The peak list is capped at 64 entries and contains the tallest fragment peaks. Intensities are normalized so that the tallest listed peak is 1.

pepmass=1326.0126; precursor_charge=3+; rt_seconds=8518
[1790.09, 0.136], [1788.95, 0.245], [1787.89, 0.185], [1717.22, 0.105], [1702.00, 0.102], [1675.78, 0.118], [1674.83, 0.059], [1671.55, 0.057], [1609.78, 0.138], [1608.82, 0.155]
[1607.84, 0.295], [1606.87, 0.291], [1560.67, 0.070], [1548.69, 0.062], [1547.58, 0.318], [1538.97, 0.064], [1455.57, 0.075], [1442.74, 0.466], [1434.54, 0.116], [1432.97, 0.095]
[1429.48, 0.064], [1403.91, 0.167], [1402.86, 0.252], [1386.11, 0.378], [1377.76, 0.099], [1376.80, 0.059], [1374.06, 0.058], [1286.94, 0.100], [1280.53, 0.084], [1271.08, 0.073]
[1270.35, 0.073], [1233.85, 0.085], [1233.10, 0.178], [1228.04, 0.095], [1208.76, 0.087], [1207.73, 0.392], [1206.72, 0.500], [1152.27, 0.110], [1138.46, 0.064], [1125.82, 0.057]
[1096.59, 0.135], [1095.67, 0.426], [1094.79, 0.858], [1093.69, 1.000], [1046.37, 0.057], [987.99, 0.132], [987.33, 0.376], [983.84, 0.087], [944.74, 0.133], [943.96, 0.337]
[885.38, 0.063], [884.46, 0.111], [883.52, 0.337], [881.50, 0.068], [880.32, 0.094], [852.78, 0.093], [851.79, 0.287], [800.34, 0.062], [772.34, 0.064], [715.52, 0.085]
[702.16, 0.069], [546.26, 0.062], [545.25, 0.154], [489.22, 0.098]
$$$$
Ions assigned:
489.22: y4
715.52: y6 +LI
883.52: y8 +PA
1093.69: y10 +PL
1206.72: y11 +L
1402.86: y13 +PV
702.16: y13^2
1702.00: y16 +PSD
1788.95: y17 +S
943.96: y18^2 +P
987.33: y19^2 +S
545.25: b3 +[TMT6plex]-VSE
800.34: b6 +PGT
1674.83: b14
1787.89: b15 +L
1386.11: b25^2
1547.58: b28^2 +LPL
1376.80: b25-H2O^2
546.26: b3 iso1
884.46: y8 iso1
1094.79: y10 iso1
1207.73: y11 iso1
1403.91: y13 iso1
1790.09: y17 iso1
Possible peptides:
1. [TMT6plex]-VSEPGTSSQQSDEILSESPSPSDPVLPLPALIQEGR | 90%
Modified residues: a TMT 6/10/11-plex tag on the N-terminus; Monoisotopic mass: 3975.0163 Da; Intensity explained: 56%; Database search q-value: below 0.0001; Protein match: Sp110 nuclear body protein (SP110, Q9HB58); Position in protein: 156-191; Stretches of unproven order: V1-E3, P4-T6, S7-I14, S16-E17, P21-D23, P24-V25, P27-L28, P29-A30, Q33-R36

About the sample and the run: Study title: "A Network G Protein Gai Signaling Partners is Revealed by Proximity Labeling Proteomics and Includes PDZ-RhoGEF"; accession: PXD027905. In terms of species, the sample is from Homo sapiens. Reduction with DTT, chloroacetamide alkylation, trypsin digestion, C18 desalting, TMT10plex labeling, pooled, high-pH reversed-phase fractionation into 8 fractions; nano-LC C18 50 cm, Orbitrap Fusion, multinotch SPS-MS3 quantitation. Digestion was done with trypsin. Note that the data were acquired on Orbitrap Fusion with CID fragmentation. Fragment tolerance: 0.5 m/z.